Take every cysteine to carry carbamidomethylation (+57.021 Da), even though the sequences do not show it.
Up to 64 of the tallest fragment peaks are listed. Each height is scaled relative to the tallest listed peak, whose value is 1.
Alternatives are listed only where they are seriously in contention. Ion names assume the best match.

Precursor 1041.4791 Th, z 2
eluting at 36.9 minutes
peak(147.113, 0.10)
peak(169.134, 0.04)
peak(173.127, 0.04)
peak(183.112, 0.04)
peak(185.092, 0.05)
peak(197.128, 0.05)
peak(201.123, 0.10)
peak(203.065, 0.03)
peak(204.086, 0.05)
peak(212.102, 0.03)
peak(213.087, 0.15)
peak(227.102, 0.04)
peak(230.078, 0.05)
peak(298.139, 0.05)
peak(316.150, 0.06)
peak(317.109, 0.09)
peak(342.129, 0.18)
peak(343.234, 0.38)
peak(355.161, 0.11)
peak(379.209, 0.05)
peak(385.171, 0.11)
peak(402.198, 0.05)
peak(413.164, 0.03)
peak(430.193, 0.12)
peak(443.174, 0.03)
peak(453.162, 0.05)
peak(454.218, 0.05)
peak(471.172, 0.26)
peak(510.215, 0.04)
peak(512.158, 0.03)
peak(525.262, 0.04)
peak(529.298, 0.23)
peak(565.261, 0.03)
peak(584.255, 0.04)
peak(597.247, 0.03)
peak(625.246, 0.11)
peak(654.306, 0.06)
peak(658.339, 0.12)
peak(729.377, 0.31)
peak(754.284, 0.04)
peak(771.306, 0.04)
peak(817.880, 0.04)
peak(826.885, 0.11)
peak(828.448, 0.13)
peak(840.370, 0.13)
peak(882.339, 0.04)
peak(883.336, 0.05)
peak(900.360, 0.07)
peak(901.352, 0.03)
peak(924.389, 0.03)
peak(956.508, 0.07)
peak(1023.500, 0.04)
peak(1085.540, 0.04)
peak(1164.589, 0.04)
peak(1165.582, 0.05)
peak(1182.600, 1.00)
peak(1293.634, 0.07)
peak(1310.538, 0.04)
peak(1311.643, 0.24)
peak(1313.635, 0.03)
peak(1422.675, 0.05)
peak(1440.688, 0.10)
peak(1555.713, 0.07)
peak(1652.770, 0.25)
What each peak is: [(147.11, "y1"), (343.23, "y3"), (529.30, "y5"), (658.34, "y6"), (729.38, "y7"), (828.45, "y8"), (956.51, "y9"), (1085.54, "y10"), (1182.60, "y11"), (1311.64, "y12"), (1440.69, "y13"), (1555.71, "y14"), (1652.77, "y15"), (826.89, "y15^2"), (201.12, "b2"), (316.15, "b3"), (430.19, "b4"), (900.36, "b8"), (1164.59, "y11-H2O"), (1165.58, "y11-NH3"), (1293.63, "y12-H2O"), (1422.68, "y13-H2O"), (817.88, "y15-H2O^2"), (183.11, "b2-H2O"), (298.14, "b3-H2O"), (413.16, "b4-NH3"), (510.22, "b5-NH3"), (625.25, "b6-NH3"), (754.28, "b7-NH3"), (882.34, "b8-H2O"), (883.34, "b8-NH3"), (173.13, "a2"), (402.20, "a4"), (169.13, "PV-CO internal"), (185.09, "PD-CO internal"), (197.13, "PV internal"), (203.07, "SD internal"), (212.10, "NP internal"), (213.09, "PD internal"), (227.10, "EP internal"), (230.08, "DN internal"), (317.11, "SDN internal"), (342.13, "PDE internal"), (355.16, "PEQ internal"), (471.17, "PDEE internal"), (654.31, "PEQVAE internal")]
Candidate sequences:
  LSDNPDEEPEQVAEGEPVK [0.99]
PTMs: none; Theoretical neutral mass: 2080.9437 Da; Bond coverage: 15 of 18; Protein's organism: Phaeodactylum tricornutum; Measured neutral mass: 2080.944 Da; Stretches of unproven order: L1-S2, G15-E16, P17-V18

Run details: Origin (species): Phaeodactylum tricornutum. Sample conditions: material: cells. Cleavage enzyme: trypsin. Instrument of acquisition: Q Exactive Plus.